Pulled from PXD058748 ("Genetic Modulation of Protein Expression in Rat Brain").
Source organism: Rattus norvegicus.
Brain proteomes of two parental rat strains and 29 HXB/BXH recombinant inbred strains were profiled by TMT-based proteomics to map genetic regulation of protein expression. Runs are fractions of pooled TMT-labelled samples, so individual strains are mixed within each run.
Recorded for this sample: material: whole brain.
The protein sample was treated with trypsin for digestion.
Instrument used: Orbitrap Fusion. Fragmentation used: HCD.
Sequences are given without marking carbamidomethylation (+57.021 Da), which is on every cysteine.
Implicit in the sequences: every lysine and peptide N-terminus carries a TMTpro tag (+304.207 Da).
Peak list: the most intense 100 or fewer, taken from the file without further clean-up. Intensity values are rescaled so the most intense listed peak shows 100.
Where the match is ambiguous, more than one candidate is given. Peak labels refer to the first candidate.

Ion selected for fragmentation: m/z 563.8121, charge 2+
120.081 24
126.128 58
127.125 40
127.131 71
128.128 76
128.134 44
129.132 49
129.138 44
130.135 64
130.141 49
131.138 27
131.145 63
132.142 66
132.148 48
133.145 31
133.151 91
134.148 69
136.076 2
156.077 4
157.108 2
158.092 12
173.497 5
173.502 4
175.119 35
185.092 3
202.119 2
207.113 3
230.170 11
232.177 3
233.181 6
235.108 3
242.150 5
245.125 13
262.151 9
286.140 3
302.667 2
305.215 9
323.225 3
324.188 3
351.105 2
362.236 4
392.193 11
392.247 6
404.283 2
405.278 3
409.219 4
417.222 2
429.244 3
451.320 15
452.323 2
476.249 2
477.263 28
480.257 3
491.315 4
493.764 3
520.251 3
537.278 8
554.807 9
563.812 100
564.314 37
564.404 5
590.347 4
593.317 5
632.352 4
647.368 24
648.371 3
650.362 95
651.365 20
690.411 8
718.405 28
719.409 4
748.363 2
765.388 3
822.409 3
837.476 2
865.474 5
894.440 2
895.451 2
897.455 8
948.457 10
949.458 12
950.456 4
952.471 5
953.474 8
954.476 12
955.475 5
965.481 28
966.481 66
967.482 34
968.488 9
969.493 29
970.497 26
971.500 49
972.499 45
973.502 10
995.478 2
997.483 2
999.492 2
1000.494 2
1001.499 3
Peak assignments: 175.119 is y1 +R | 262.151 is y2 +S | 409.219 is y3 +F | 480.257 is y4 +A | 537.278 is y5 +G | 650.362 is y6 +L | 765.388 is y7 +D | 362.236 is b1 +G | 477.263 is b2 +D | 590.347 is b3 +L | 647.368 is b4 +G | 718.405 is b5 +A | 865.474 is b6 +F | 157.108 is y1-H2O | 158.092 is y1-NH3 | 245.125 is y2-NH3 | 392.193 is y3-NH3 | 520.251 is y5-NH3 | 632.352 is y6-H2O | 748.363 is y7-NH3 | 690.411 is a5 | 837.476 is a6 | 554.807 is precursor-H2O^2 | 563.812 is precursor^2 | 207.113 is internal FS-CO | 235.108 is internal FS | 242.150 is internal LGA | 286.140 is internal DLG | 120.081 is immonium F | 305.215 is intact tag | 126.128 is reporter | 127.125 is reporter | 127.131 is reporter | 128.128 is reporter | 128.134 is reporter | 129.132 is reporter | 129.138 is reporter | 130.135 is reporter | 130.141 is reporter | 131.138 is reporter | 131.145 is reporter | 132.142 is reporter | 132.148 is reporter | 133.145 is reporter | 133.151 is reporter | 134.148 is reporter | 564.314 is precursor^2 M+1 | 648.371 is b4 M+1 | 651.365 is y6 M+1 | 719.409 is b5 M+1
Potential peptides: {"GDLGAFSR": "near certain, 99%"}
Formula: C43[13C]7H80N12[15N]2O15
Precursor mass error: -0.6 ppm
Backbone bonds with an ion: 7 of 7
Protein's organism: Rattus norvegicus